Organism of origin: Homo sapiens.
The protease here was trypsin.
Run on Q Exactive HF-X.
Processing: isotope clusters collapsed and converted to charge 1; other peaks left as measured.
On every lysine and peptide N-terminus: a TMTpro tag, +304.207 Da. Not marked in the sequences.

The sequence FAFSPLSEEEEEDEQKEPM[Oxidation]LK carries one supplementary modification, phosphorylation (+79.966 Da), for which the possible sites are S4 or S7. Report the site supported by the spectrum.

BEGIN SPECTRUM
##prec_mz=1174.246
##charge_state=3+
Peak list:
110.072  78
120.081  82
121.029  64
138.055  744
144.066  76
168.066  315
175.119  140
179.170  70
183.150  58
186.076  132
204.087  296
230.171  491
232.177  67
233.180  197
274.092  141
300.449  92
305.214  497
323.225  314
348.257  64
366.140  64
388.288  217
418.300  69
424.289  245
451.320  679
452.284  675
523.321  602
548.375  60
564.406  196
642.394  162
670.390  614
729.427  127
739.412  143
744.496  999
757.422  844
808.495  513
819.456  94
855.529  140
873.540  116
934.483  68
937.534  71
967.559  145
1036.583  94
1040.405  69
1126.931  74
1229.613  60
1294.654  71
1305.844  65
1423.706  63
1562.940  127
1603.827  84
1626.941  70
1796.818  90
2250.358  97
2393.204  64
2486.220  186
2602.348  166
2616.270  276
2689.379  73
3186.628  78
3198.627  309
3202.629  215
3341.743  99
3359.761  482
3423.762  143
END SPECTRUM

The signal assigned to b4+ at 757.422 and b6+ at 967.559 is compatible with S7 and not with S4. The peptide is FAFSPLS[Phospho]EEEEEDEQKEPM[Oxidation]LK, with the modification on S7.

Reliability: 99%
Fragment matches: 120.081 = immonium F; 305.214 = intact tag; 424.289 = a1+; 451.320 = y1+; 452.284 = b1+; 523.321 = b2+; 564.406 = y2+; 642.394 = a3+; 670.390 = b3+; 729.427 = a4+; 739.412 = b4-H2O+; 744.496 = y4-CH4SO+; 757.422 = b4+; 808.495 = y4+; 819.456 = internal EQKE; 873.540 = y5-CH4SO+; 937.534 = y5+; 967.559 = b6+; 1036.583 = b7-H3PO4+; 1305.844 = y6-CH4SO+; 1423.706 = b10-H3PO4+; 1562.940 = y8-CH4SO+; 1626.941 = y8+; 1796.818 = b13-H3PO4+; 2486.220 = b16-H3PO4+